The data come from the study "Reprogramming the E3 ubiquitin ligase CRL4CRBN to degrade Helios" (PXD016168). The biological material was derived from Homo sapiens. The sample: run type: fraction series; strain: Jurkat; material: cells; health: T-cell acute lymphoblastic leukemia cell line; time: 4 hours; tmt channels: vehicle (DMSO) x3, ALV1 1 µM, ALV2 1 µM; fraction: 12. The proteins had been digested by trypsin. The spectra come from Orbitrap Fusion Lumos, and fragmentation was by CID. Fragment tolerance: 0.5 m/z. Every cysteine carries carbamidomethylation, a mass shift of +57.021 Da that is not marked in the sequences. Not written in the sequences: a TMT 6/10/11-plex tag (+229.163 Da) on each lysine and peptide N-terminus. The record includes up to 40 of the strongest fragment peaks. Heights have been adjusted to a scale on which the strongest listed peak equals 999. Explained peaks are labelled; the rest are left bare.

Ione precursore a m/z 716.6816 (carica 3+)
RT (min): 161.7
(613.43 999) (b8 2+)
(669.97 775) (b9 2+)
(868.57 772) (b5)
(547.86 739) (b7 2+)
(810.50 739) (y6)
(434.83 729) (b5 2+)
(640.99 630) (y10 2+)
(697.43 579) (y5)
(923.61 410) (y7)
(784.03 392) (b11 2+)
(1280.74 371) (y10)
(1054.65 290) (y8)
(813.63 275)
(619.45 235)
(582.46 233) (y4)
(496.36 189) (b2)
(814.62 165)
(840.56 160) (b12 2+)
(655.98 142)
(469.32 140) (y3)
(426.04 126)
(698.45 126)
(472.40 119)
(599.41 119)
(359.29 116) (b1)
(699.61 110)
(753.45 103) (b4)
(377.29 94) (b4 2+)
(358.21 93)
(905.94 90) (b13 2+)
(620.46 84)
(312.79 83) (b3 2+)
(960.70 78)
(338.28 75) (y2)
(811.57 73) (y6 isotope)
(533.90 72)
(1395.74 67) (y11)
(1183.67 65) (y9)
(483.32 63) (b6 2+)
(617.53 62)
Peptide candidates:
1) EHQEDPEMLIDLMYR [very high, 99%]
Theoretical neutral mass: 2147.0230 Da | Precursor error: -0.0 ppm | Measured neutral mass: 2147.023 Da | Order taken from the database: Y14-R15